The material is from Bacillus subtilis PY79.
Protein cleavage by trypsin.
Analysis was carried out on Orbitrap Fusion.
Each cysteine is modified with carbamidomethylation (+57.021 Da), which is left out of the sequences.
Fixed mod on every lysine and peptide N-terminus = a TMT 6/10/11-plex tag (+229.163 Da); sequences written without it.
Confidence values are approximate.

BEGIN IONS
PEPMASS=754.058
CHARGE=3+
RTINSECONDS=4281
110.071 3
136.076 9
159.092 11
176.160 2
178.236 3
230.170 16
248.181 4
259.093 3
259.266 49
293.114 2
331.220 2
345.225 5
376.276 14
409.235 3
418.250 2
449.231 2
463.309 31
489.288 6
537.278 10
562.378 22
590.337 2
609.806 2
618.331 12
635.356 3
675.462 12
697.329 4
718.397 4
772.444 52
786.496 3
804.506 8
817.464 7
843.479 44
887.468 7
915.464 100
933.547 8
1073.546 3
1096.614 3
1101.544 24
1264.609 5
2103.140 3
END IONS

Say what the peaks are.
imm Y	136.076
imm W	159.092
intact tag	230.170
b1	331.220
y1	376.276
b2	418.250
y2	463.309
b3	489.288
y3	562.378
a4	590.337
b4	618.331
y4	675.462
y5-H2O	786.496
y5	804.506
y6	933.547
y7	1096.614

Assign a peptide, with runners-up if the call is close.
TSAEM[Oxidation]VNWYEELVSK (very strong)